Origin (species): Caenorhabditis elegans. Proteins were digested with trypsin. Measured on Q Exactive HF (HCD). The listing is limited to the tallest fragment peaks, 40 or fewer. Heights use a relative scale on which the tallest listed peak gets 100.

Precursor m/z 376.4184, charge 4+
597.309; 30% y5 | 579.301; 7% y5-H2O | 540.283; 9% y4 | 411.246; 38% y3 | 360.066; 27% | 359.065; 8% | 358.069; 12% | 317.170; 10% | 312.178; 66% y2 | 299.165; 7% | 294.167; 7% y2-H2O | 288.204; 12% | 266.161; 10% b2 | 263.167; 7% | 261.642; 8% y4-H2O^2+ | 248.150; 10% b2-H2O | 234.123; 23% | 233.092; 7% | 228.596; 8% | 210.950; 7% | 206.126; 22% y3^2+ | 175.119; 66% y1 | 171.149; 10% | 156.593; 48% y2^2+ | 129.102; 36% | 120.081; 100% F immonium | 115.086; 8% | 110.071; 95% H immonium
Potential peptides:
1) HKS(ph)PDNFGEVHR	confident, 99%
Formula: C61H92N21O22P
Share of listed intensity explained: 74%
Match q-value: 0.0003
Protein match: NFX1-type zinc finger-containing protein 1 homolog (znfx-1, E9P860)
Neutral mass: 1501.644 Da
Stretches of unproven order: H1-K2, S3-F7